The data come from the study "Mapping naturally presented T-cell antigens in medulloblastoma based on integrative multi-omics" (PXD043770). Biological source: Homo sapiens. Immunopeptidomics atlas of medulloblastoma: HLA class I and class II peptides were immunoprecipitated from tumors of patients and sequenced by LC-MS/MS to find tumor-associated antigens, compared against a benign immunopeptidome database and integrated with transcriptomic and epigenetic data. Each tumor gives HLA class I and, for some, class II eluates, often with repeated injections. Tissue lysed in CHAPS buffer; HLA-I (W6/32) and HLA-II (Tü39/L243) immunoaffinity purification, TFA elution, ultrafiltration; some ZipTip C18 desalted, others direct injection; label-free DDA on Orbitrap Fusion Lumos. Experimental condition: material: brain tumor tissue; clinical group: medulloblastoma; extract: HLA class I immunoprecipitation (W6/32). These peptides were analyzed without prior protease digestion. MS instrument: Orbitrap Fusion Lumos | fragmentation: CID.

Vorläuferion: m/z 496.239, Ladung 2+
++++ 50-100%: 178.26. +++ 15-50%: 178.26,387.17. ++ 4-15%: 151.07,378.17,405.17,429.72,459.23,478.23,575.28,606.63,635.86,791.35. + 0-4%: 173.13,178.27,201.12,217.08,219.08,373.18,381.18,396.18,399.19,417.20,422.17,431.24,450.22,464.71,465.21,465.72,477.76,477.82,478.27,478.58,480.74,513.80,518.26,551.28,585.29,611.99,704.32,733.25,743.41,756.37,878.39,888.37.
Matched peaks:
  405.17 y3 +RDD
  518.26 y4 +I
  575.28 y5 +G
  704.32 y6 +E
  791.35 y7 +S
  396.18 y7++
  878.39 y8 +S
  201.12 b2 +LS
  417.20 b4 +SE
  743.41 b7 +GIR
  429.72 b8++ +D
  387.17 y7-H2O++
  399.19 b4-H2O
  173.13 a2
Rank 1: LSSEGIRDD
How sure: 0.99
Elemental formula: C39H66N12O18
Monoisotopic mass: 990.4618 Da
Matched intensity: 29%
Cleavages seen: 8 of 8
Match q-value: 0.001
Protein: Ezrin (EZR, P15311)
Position in protein: 503-511
Order not fixed by the main ion series: none